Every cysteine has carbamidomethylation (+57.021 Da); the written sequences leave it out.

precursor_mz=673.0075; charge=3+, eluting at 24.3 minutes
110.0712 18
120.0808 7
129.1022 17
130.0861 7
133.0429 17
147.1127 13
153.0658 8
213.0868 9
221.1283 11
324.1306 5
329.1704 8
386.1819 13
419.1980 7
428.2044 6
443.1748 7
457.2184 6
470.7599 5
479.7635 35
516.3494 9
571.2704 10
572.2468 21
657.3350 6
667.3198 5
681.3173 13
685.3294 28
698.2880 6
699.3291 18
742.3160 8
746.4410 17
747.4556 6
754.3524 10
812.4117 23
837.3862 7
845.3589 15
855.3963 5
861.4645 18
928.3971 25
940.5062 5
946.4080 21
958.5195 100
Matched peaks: y1 +K = 147.1127; y4 +KQI = 516.3494; y6 +TE = 746.4410; y7 +D = 861.4645; y8 +P = 958.5195; y8++ = 479.7635; b3 +TFH = 386.1819; b4 +A = 457.2184; b5 +D = 572.2468; b6 +I = 685.3294; b7 +C = 845.3589; b8 +T = 946.4080; y1-H2O = 129.1022; y1-NH3 = 130.0861; y8-H2O = 940.5062; y8-H2O++ = 470.7599; b8-H2O = 928.3971; a2 = 221.1283; a6 = 657.3350; int. PD = 213.0868; int. HAD = 324.1306; int. PDTE = 443.1748; int. PDTEK = 571.2704; int. PDTEKQ = 699.3291; Imm-H = 110.0712; Imm-F = 120.0808; Imm-C(cam) = 133.0429
Putative IDs:
1) TFHADICTLPDTEKQIK [99%]
Modifications: only the fixed ones | Elemental formula: C88H141N23O29S | Calculated mass: 2015.9986 Da | Explained intensity: 81% | Backbone bonds with an ion: 11 of 16 | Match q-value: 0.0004 | Protein: Albumin (ALB, P02769) | Organism: Bos taurus | Observed mass: 2016.001 Da | Stretches of unproven order: T1-H3, T12-E13, K14-I16

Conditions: Species of origin: Homo sapiens. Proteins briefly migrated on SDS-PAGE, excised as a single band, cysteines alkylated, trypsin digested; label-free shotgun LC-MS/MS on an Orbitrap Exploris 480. Sample conditions: material: ancient tooth. Enzyme: trypsin. These spectra were measured on Orbitrap Exploris 480.